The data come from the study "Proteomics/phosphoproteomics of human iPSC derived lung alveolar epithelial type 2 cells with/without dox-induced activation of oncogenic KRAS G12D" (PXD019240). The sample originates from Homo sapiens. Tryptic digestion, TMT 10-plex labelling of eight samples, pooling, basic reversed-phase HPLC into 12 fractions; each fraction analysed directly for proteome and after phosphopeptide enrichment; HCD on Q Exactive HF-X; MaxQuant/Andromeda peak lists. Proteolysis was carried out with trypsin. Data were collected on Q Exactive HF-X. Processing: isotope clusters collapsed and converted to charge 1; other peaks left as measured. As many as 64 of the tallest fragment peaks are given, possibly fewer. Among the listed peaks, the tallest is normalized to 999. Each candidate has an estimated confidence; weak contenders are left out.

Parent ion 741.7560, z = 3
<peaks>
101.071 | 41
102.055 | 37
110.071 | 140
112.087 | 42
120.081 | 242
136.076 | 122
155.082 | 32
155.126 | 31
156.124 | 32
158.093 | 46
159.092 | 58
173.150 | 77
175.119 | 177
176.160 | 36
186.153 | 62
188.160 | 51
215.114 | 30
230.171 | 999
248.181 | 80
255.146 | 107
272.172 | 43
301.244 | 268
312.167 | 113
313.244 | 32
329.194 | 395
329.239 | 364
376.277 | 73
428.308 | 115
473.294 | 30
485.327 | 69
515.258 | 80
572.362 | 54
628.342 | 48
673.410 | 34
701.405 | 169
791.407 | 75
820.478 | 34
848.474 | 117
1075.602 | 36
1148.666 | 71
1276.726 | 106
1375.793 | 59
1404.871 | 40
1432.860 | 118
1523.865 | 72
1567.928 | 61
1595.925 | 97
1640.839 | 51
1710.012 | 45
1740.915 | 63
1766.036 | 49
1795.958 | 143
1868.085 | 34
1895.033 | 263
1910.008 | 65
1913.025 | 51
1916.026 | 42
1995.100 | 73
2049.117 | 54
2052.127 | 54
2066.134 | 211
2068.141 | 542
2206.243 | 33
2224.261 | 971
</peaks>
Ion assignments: 175.12: y1; 272.17: y2; 329.19: y3; 515.26: y5; 628.34: y6; 791.41: y7; 1148.67: y8; 1276.73: y9; 1375.79: y10; 1795.96: y14; 329.24: b1; 428.31: b2; 485.33: b3; 572.36: b4; 701.41: b5; 848.47: b6; 1075.60: b8; 1432.86: b9; 1595.93: b10; 1766.04: b12; 158.09: y1-17; 255.15: y2-17; 312.17: y3-17; 301.24: a1; 673.41: a5; 820.48: a6; 1404.87: a9; 1567.93: a10; 155.08: internal GP; 101.07: immonium Q; 102.06: immonium E; 112.09: immonium R-17; 120.08: immonium F; 136.08: immonium Y; 230.17: intact tag
Rank 1: [+229.1629]-VVGSEFVQK[+229.1629]YLGEGPR (confident)
Molecular formula: C96[13C]8H165N23[15N]2O28
Monoisotopic mass: 2222.2465 Da
Error: -0.1 ppm
Explained intensity: 58%
Source protein: 26S proteasome regulatory subunit 6B (PSMC4, P43686)
Protein's organism: Homo sapiens
Measured neutral mass: 2222.246 Da